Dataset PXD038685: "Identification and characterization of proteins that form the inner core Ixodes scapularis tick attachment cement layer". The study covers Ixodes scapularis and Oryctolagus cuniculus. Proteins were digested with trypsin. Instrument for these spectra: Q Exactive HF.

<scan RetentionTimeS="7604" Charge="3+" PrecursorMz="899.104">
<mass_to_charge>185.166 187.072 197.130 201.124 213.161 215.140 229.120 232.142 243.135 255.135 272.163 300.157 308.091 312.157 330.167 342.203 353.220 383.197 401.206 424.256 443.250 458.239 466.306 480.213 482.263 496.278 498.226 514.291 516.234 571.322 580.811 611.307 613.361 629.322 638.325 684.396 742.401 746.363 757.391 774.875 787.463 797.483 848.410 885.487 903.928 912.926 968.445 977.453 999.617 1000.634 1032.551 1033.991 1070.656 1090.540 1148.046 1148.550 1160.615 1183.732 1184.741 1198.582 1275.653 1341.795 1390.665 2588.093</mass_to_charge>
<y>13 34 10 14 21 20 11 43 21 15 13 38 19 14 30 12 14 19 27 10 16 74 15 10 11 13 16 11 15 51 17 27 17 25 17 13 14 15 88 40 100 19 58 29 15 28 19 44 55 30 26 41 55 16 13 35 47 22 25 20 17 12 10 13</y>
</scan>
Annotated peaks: 232.14 y2 | 458.24 y4 | 571.32 y5 | 757.39 y7 | 885.49 y8 | 443.25 y8^2 | 1032.55 y9 | 1160.62 y11 | 580.81 y11^2 | 1275.65 y12 | 638.33 y12^2 | 1390.67 y13 | 746.36 y14^2 | 774.88 y15^2 | 848.41 y16^2 | 912.93 y17^2 | 977.45 y18^2 | 1033.99 y19^2 | 1090.54 y20^2 | 1148.05 y21^2 | 1198.58 y22^2 | 187.07 b2 | 300.16 b3 | 401.21 b4 | 516.23 b5 | 629.32 b6 | 742.40 b7 | 903.93 y17-18^2 | 968.45 y18-18^2 | 383.20 b4-18 | 498.23 b5-18 | 611.31 b6-18 | 272.16 a3 | 197.13 LT-18 internal | 201.12 DL-28 internal | 215.14 LT internal | 229.12 DL internal | 243.14 LE internal | 312.16 LTD-18 internal | 330.17 LTD internal | 342.20 DLL internal | 1148.55 y21^2 13C
Proposed peptide: DALTDLLEEFGTDDGAFKGELPEGR
Posterior probability: 99%
Competing matches: -
Mods: none | Elemental formula: C117H179N29O44 | Share of listed intensity explained: 69% | Bond coverage: 19 of 24 | Neutral mass: 2694.290 Da | Residues the ladder does not order: D1-A2, G15-A16, G19-E20, P22-E23, G24-R25
Probable second peptide in the scan: VLIESALAVIPESLLTK, 2+, precursor 898.55. Ions: 213.16 b2 | 613.36 b6 | 787.46 y7 | 797.48 b8 | 999.62 y9 | 1070.66 y10 | 1183.73 y11